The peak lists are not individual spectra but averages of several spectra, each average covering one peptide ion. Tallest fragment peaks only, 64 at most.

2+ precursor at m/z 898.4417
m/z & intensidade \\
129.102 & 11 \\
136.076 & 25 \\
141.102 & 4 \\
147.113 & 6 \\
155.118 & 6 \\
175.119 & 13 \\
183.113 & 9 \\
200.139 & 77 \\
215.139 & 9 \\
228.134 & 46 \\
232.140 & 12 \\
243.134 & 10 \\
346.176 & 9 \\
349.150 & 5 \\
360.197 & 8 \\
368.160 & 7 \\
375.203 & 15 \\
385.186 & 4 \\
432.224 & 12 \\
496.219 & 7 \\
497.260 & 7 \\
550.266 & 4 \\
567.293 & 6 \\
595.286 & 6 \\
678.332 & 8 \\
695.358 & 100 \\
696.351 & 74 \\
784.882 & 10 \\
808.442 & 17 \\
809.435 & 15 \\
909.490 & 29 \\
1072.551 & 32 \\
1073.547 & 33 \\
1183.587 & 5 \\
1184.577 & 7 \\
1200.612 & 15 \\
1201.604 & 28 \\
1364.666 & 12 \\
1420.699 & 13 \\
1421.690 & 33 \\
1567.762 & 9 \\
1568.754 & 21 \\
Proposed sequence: NIFGYQ[Deamidated]YTIPTHQGR
Chance of being right: 99%
Mods: deamidation on Q6
Calculated mass: 1794.8689 Da
Matched intensity: 86%
Protein's organism: Escherichia coli
Annotation:
Y immonium: 136.076
y1: 175.119
a2: 200.139
int TI: 215.139
b2: 228.134
y2: 232.140
y3: 360.197
int FGY: 368.160
b3: 375.203
b4: 432.224
y4: 497.260
a5: 567.293
b5: 595.286
y6-NH3: 678.332
y6: 695.358
y6 isotope: 696.351
y13(2+): 784.882
y7: 808.442
y7 isotope: 809.435
y8: 909.490
y9: 1072.551
y9 isotope: 1073.547
y10-H2O: 1183.587
y10-NH3: 1184.577
y10: 1201.604
y11: 1364.666
y12: 1421.690
y13: 1568.754

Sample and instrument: Sample from Escherichia coli. Acquired with HCD fragmentation.